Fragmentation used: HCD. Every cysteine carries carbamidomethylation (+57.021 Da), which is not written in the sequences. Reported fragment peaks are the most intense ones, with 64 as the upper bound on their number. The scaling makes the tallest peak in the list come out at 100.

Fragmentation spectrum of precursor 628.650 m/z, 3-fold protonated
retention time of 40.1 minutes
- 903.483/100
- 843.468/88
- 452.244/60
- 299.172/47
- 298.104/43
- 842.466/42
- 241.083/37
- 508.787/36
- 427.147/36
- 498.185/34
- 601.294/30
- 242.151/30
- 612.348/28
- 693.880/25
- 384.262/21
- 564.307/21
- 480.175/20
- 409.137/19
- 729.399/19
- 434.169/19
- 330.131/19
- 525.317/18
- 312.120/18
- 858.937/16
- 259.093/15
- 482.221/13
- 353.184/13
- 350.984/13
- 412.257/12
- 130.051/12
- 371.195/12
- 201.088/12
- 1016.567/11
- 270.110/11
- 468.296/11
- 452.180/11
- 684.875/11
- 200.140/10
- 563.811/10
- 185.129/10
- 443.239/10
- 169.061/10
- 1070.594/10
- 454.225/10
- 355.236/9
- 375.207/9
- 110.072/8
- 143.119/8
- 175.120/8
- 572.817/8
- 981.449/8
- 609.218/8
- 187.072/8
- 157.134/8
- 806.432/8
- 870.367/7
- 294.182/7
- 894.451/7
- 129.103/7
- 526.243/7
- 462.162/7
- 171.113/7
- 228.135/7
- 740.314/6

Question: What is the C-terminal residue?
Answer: R, arginine.

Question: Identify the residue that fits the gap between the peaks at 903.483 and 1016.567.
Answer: Between the peaks lies a gap of 113.084, matching leucine or isoleucine (L/I), for which the residue mass is 113.084.

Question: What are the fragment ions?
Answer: 110.07 -> imm. H | 169.06 -> b2 | 175.12 -> y1 | 187.07 -> int GE | 201.09 -> int EA | 241.08 -> int EE-H2O | 242.15 -> int LQ | 259.09 -> int EE | 270.11 -> a3 | 294.18 -> int PPV | 298.10 -> b3 | 312.12 -> int EEA-H2O | 330.13 -> int EEA | 353.18 -> int ELQ-H2O | 355.24 -> int LQL | 371.20 -> int ELQ | 375.21 -> y7^2+ | 409.14 -> b4-H2O | 427.15 -> b4 | 443.24 -> y9-H2O^2+ | 452.24 -> y9^2+ | 468.30 -> y4 | 480.18 -> b5-H2O | 498.19 -> b5 | 508.79 -> y10^2+ | 525.32 -> y5 | 563.81 -> y11-H2O^2+ | 564.31 -> y11-NH3^2+ | 572.82 -> y11^2+ | 609.22 -> b6-H2O | 612.35 -> y6 | 684.88 -> y13-H2O^2+ | 693.88 -> y13^2+ | 729.40 -> y14^2+ | 740.31 -> b7 | 806.43 -> y8 | 903.48 -> y9 | 981.45 -> b9 | 1016.57 -> y10

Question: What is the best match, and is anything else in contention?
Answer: (-17.03)-QGEEAELQLPGHSGPPVR
Certainty: secure, 99%

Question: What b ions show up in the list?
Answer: b2, b3, b4, b5, b7 and b9.